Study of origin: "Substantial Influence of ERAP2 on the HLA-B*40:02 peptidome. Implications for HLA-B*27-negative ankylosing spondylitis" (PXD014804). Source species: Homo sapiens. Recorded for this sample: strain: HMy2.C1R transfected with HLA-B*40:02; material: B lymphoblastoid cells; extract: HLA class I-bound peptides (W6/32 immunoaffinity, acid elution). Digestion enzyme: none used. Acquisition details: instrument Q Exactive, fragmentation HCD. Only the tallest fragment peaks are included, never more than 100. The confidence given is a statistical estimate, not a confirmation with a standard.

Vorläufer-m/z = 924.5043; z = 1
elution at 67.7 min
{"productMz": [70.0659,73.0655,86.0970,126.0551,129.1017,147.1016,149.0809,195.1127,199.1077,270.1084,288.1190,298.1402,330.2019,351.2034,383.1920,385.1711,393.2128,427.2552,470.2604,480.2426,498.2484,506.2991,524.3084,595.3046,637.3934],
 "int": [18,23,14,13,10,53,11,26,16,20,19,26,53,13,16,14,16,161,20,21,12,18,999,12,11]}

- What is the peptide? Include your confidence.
  AESLPPPTL (high, 99%)

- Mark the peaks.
  524.3084 y(5)+; 427.2552 y(4)+; 330.2019 y(3)+; 195.1127 internal PP; 480.2426 b(5)-H2O+; 288.1190 b(3)+; 70.0659 immonium P; 506.2991 y(5)-H2O+; 383.1920 b(4)-H2O+; 393.2128 internal PPPT; 199.1077 internal PT; 86.0970 immonium L/I; 595.3046 b(6)+; 637.3934 y(6)+

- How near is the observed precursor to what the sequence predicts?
  That is an error of +0.7 ppm, since the calculated m/z is 924.5037.

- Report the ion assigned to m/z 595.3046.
  Ion: b(6)+. m/z: 595.3046. Corresponds to the first 6 residues (AESLPP), charge 1+.

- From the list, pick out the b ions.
  b3 and b6.

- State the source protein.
  Peroxisomal biogenesis factor 39 (PEX39, Q5I0X4), residues 67 to 75.